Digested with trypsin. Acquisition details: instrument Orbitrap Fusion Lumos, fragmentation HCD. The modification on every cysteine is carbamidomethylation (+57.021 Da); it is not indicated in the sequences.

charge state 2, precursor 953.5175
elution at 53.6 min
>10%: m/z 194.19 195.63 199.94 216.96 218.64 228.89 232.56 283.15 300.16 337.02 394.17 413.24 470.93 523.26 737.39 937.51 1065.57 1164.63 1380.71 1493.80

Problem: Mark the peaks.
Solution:
300.16	b3+
413.24	b4+
523.26	y4+
737.39	y6+
937.51	y8+
1065.57	y9+
1164.63	y10+
1380.71	y12+
1493.80	y13+

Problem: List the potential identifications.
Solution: DAILLSEVQSLTLYANR - secure

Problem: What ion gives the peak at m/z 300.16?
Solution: Identity of m/z 300.16: b3+ - the first 3 residues (DAI), charge 1+.

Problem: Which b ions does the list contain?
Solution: b3 and b4.

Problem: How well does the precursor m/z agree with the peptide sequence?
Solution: Using the theoretical m/z of 953.5176, one obtains an error of -0.2 ppm.

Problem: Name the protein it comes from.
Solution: Store-operated calcium entry-associated regulatory factor (CTHT_0025700, G0S618, Chaetomium thermophilum), residues 39 to 55.